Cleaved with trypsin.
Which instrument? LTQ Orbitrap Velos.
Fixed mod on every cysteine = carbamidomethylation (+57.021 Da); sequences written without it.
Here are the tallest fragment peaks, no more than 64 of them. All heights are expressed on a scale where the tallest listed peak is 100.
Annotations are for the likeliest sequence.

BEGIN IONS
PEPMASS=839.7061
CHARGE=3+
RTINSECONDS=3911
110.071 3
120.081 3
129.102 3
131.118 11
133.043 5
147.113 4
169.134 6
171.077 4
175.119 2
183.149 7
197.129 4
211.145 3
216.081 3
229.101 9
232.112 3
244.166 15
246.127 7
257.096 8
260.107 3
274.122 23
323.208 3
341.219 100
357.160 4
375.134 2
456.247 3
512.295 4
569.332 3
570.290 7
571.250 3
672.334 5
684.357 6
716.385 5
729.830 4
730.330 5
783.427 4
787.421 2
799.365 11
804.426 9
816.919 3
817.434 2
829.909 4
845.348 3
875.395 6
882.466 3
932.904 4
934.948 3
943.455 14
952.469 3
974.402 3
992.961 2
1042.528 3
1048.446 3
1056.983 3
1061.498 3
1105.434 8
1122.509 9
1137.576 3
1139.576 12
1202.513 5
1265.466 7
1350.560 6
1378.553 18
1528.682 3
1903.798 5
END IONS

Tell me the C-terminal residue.
Lysine, i.e. K.

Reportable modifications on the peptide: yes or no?
The answer is no.

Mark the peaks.
y1-18 129.102, immonium C(cam) 133.043, y1 147.113, int PV-28 169.134, int PV 197.129, int VC-28 232.112, y2 244.166, a2 246.127, int VC 260.107, b2 274.122, y3-18 323.208, y3 341.219, int PVC 357.160, int CVD 375.134, y4 456.247, y5 569.332, y10^2 570.290, y6 684.357, y7 783.427, y17^2 934.948, y8 943.455, y9 1042.528, b8 1048.446, y19^2 1056.983, y20^2 1122.509, y10 1139.576, y21^2 1202.513, a12 1350.560, b12 1378.553

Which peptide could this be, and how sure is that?
ICMEDGRWSGGEPVCVDIDPPK
Probability: 0.99

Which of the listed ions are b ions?
b2, b8 and b12.

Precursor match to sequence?
Expected m/z 839.7117; deviation -6.7 ppm.

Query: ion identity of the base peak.
You are looking at y3 at m/z 341.219, which corresponds to the last 3 residues (PPK), charge 1+.

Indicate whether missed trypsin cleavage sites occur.
1, located after R7.